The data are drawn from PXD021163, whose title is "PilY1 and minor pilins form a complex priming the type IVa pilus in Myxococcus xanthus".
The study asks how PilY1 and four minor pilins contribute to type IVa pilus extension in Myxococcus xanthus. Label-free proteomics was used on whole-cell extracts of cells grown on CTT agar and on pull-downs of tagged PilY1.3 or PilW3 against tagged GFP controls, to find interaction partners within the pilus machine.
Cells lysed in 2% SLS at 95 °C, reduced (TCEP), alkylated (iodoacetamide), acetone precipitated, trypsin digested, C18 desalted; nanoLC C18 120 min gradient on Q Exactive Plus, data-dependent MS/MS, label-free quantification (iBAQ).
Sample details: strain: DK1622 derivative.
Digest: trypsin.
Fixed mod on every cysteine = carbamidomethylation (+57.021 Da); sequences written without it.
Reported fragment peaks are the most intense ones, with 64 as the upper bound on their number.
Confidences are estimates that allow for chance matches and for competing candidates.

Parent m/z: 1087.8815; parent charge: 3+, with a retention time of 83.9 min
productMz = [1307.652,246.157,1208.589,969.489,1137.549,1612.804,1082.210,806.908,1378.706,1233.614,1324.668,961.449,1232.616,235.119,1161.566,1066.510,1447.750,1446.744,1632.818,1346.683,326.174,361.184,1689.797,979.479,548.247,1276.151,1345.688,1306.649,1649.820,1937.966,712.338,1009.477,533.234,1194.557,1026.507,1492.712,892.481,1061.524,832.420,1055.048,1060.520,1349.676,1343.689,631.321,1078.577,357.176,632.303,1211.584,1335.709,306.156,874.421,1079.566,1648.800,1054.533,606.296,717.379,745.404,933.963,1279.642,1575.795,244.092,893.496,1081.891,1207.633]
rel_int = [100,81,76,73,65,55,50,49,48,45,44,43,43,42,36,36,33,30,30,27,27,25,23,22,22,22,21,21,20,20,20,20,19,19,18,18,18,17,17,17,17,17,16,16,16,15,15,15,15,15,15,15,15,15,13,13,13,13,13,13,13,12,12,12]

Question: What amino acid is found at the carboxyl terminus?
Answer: Arginine, written R.

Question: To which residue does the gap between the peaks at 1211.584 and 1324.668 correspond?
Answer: Gap: 113.084 | Match: leucine or isoleucine (L/I) | Residue mass: 113.084

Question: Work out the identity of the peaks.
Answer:
y2 +AR 246.157
y3 +D 361.184
y5 +GD 533.234
y6 +V 632.303
y8 +SL 832.420
y9 +F 979.479
y10 +S 1066.510
y11 +A 1137.549
y12 +A 1208.589
y13 +V 1307.652
y14 +A 1378.706
y16 +PH 1612.804
y16++ 806.908
y19 +PVE 1937.966
y19++ 969.489
y21++ +GL 1054.533
b6 712.338
b9 +SQV 1026.507
b11 +QG 1211.584
b11++ 606.296
b12 +L 1324.668
b15 +PVE 1649.820
b5-NH3 548.247
b9-NH3 1009.477
b11-NH3 1194.557
b12-H2O 1306.649
b15-NH3 1632.818
b17-NH3++ 933.963
prec-H2O+++ 1081.891
prec-NH3+++ 1082.210
int PH 235.119
int PHA 306.156
int PVE 326.174
int PVEPHA 631.321

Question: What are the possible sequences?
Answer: {"QALDHFSQVQGLPVEPHAVAASFSLVGDDAR": "99%"}